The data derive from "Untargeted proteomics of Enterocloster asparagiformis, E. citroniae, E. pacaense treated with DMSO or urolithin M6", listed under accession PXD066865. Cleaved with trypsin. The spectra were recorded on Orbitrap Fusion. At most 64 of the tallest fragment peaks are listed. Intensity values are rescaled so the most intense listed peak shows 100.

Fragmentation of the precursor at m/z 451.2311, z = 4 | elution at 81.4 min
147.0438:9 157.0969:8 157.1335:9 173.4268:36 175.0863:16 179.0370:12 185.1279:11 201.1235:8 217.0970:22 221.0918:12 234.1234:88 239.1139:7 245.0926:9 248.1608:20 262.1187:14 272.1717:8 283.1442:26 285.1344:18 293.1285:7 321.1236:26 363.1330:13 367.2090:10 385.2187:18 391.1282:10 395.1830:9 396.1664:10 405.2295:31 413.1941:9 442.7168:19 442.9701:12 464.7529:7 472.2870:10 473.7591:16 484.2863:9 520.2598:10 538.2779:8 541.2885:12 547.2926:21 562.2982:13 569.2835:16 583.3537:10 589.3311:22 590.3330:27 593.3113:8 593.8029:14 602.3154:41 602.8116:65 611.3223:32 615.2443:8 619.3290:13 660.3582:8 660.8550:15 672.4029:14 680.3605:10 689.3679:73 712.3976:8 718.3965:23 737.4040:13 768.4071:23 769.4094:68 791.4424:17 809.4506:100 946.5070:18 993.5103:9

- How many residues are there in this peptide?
  Residues: 15.

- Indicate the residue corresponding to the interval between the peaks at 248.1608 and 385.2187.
  Spacing 137.0579 -> histidine (H), residue mass 137.0589.

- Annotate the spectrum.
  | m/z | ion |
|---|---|
| 248.1608 | y(2) |
| 385.2187 | y(3) |
| 484.2863 | y(4) |
| 583.3537 | y(5) |
| 712.3976 | y(6) |
| 809.4506 | y(7) |
| 405.2295 | y(7)++ |
| 946.5070 | y(8) |
| 473.7591 | y(8)++ |
| 547.2926 | y(9)++ |
| 611.3223 | y(10)++ |
| 660.8550 | y(11)++ |
| 689.3679 | y(12)++ |
| 262.1187 | b(2) |
| 367.2090 | y(3)-H2O |
| 791.4424 | y(7)-H2O |
| 464.7529 | y(8)-H2O++ |
| 602.3154 | y(10)-H2O++ |
| 602.8116 | y(10)-NH3++ |
| 680.3605 | y(12)-H2O++ |
| 245.0926 | b(2)-NH3 |
| 234.1234 | a(2) |
| 157.0969 | internal GV |
| 221.0918 | internal YG |
| 239.1139 | internal HT |
| 285.1344 | internal FH |
| 413.1941 | internal QFH |
| 562.2982 | internal PEVVH |

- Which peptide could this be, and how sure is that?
  NFYGVQFHPEVVHTK (prob. 0.99)

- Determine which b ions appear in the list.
  b2.

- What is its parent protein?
  GMP synthase [glutamine-hydrolyzing] (guaA, C0D6D3, [Clostridium] asparagiforme), residues 162 to 176 (shared; other genes: 1).